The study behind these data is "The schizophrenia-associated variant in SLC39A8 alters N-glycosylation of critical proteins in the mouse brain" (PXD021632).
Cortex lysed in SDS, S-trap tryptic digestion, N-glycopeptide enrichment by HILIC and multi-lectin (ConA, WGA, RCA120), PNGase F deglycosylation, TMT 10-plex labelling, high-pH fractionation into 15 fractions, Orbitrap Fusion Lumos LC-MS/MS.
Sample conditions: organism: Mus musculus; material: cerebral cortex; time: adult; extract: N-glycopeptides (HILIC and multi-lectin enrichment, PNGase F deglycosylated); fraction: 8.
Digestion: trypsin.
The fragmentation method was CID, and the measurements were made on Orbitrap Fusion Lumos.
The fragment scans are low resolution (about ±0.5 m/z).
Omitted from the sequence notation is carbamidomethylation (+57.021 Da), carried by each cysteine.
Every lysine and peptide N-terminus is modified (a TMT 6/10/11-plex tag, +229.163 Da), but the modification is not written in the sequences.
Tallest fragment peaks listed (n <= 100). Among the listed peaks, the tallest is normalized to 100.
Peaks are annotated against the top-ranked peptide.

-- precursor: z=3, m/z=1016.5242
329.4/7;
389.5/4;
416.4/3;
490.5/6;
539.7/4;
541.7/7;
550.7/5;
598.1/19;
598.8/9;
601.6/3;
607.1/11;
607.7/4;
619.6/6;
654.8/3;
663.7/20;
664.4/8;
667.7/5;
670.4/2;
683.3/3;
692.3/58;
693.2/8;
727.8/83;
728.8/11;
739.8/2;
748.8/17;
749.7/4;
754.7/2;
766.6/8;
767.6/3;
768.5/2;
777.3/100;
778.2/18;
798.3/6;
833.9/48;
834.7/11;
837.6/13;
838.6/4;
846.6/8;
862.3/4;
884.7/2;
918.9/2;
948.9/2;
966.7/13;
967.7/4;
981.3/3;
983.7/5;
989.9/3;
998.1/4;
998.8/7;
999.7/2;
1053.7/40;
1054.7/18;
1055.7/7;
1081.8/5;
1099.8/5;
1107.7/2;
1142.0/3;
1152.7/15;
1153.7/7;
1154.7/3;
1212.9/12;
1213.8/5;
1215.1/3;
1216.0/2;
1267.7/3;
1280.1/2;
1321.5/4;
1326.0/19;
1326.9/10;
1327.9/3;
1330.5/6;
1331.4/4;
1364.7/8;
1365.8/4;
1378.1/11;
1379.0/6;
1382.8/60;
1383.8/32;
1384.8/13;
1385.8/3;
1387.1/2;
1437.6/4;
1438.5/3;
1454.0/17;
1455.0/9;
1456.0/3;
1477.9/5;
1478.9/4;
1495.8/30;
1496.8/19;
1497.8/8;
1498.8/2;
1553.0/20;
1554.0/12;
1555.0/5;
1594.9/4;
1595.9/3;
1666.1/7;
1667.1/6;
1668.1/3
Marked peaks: no assignments
Possible sequences: unknown
Observed mass: 3046.551 Da